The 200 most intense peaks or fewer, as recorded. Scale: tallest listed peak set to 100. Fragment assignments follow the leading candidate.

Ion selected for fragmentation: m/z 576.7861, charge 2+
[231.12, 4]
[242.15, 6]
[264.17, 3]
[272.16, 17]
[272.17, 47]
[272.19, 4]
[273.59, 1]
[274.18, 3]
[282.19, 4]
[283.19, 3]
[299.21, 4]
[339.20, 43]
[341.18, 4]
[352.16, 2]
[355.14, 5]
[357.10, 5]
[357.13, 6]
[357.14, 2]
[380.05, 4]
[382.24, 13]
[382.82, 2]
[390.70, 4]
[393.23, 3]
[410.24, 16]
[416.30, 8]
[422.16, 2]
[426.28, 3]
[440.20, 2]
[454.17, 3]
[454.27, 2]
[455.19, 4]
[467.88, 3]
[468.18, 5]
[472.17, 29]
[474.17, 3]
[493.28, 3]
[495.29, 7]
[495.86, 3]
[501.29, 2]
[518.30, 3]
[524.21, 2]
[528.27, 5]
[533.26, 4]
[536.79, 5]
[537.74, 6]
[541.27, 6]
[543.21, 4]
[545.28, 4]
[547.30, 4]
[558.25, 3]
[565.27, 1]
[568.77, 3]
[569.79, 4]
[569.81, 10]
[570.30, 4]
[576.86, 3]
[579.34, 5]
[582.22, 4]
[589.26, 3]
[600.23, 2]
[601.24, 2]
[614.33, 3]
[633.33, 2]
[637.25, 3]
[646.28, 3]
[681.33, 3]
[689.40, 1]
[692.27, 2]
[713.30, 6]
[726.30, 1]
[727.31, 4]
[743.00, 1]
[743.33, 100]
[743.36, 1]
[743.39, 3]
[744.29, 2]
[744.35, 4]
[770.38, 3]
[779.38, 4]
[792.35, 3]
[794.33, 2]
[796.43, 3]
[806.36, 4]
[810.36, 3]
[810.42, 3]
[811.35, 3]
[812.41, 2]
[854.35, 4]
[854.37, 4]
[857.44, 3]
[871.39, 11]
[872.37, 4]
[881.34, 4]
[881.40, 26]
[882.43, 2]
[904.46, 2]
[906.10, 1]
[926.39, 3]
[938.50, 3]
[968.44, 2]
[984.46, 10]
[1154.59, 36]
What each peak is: 264.17 b3-18, 272.17 y2, 357.14 PGSD internal, 382.24 a4, 410.24 b4, 472.17 PGSDD internal, 493.28 PLQPG internal, 541.27 y10^2+, 589.26 y5, 633.33 b7-18, 646.28 y6, 726.30 y7-17, 743.33 y7, 854.37 y8-17, 871.39 y8, 881.40 b9, 984.46 y9
Candidate sequences:
1. APLQPGSDDPR | very high, 99%
Molecular formula: C48H77N15O18
Monoisotopic mass: 1151.5571 Da
Share of listed intensity explained: 43%
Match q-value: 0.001
Source protein: MarR-family transcriptional regulator (CCNA_03025, A0A0H3CC21)
Protein positions: 3-13

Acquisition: Sampled organism(s): Caulobacter vibrioides NA1000. Conditions of this sample: strain: NA1000; medium: PYE. Proteolytic enzyme: trypsin. Measurements were performed with timsTOF Pro as the instrument.